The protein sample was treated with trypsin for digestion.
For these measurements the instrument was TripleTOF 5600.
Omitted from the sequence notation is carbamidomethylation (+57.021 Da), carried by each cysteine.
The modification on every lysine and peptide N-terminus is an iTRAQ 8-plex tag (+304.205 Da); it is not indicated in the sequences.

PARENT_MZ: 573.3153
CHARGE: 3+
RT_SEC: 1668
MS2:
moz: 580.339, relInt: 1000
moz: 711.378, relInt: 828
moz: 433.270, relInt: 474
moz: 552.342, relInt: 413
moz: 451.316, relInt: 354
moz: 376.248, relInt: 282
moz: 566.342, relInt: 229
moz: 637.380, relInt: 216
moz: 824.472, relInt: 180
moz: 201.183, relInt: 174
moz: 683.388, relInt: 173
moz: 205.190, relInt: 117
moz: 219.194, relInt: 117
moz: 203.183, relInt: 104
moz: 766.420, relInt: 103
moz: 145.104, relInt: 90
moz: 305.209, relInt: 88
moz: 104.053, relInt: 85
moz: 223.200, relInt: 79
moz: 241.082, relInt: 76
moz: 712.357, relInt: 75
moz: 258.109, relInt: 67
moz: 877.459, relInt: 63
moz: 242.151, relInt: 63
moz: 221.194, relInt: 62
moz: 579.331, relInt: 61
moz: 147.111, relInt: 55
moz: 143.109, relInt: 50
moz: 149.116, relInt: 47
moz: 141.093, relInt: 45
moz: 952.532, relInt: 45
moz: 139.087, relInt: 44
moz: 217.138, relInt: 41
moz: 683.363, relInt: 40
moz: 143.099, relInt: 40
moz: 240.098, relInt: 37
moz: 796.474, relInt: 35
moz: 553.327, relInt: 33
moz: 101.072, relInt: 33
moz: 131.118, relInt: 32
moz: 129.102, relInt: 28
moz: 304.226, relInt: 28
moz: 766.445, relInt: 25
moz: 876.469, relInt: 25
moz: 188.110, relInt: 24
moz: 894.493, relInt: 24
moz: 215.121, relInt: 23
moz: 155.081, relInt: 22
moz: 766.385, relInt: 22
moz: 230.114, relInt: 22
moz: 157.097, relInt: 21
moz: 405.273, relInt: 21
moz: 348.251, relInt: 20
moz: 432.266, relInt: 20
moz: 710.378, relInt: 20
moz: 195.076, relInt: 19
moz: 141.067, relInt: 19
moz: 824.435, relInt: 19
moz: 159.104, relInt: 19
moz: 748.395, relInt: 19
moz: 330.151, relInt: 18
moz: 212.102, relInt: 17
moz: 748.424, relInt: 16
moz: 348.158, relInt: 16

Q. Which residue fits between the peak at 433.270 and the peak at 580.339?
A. The difference is 147.069, which corresponds to phenylalanine (F), residue mass 147.068.

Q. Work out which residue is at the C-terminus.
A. That is lysine (K).

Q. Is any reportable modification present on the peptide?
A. None.

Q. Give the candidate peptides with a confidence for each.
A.
1) AGFMLQEADK (confidence 99%)

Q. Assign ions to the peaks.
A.
101.072 imm Q
104.053 imm M
230.114 QE-CO internal
240.098 QE-H2O internal
242.151 LQ internal
258.109 QE internal
305.209 intact tag
348.251 a1
376.248 b1
405.273 a2
433.270 b2
451.316 y1
552.342 a3
566.342 y2
580.339 b3
637.380 y3
683.388 a4
711.378 b4
766.420 y4
824.472 b5
876.469 y5-H2O
877.459 y5-NH3
952.532 b6

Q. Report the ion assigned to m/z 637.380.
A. For m/z 637.380, the assignment is y3: the last 3 residues (ADK), charge 1+.

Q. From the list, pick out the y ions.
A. y1, y2, y3 and y4.